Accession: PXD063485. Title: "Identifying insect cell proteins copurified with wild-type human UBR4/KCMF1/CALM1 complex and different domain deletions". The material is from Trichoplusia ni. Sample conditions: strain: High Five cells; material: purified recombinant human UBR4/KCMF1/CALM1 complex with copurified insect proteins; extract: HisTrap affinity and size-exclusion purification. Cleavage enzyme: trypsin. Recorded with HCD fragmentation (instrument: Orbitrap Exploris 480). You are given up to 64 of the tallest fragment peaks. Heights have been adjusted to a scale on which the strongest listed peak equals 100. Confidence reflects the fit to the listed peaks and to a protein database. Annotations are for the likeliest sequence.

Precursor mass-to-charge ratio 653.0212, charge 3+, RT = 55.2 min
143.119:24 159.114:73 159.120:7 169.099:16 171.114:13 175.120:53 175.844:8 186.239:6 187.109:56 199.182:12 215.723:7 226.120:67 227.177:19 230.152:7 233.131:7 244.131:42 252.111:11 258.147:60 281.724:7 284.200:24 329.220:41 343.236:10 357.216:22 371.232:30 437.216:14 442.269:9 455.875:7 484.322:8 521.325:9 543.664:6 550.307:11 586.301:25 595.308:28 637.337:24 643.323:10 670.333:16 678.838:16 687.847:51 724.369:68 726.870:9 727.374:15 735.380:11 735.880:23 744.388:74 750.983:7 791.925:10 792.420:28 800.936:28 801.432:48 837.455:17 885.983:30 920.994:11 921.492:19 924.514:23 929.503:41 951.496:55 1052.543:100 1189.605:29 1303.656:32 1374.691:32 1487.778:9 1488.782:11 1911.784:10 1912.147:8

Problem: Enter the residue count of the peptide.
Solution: It contains 18 residues.

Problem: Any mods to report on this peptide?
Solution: No, nothing to report.

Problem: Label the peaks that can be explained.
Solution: 175.120 -> y1, 437.216 -> y3, 550.307 -> y4, 637.337 -> y5, 724.369 -> y6, 837.455 -> y7, 951.496 -> y8, 1052.543 -> y9, 1189.605 -> y10, 595.308 -> y10^2, 1303.656 -> y11, 1374.691 -> y12, 687.847 -> y12^2, 1487.778 -> y13, 744.388 -> y13^2, 800.936 -> y14^2, 885.983 -> y16^2, 929.503 -> y17^2, 187.109 -> b2, 244.131 -> b3, 357.216 -> b4, 586.301 -> y10-H2O^2, 643.323 -> y11-H2O^2, 678.838 -> y12-H2O^2, 735.380 -> y13-H2O^2, 735.880 -> y13-NH3^2, 791.925 -> y14-H2O^2, 792.420 -> y14-NH3^2, 920.994 -> y17-NH3^2, 169.099 -> b2-H2O, 226.120 -> b3-H2O, 159.114 -> a2, 329.220 -> a4, 143.119 -> GL-CO internal, 171.114 -> GL internal, 199.182 -> LL-CO internal, 227.177 -> LL internal, 252.111 -> NH internal, 258.147 -> SGL internal, 284.200 -> GLL internal, 371.232 -> SGLL internal, 801.432 -> y14^2 isotope, 921.492 -> y17-NH3^2 isotope, 1488.782 -> y13 isotope

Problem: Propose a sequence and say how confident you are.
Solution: VSGLLLANHTNISSLFDR, probability 99%

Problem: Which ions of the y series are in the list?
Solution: y1, y3, y4, y5, y6, y7, y8, y9, y10, y11, y12, y13, y14, y16 and y17.

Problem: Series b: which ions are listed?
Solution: b2, b3 and b4.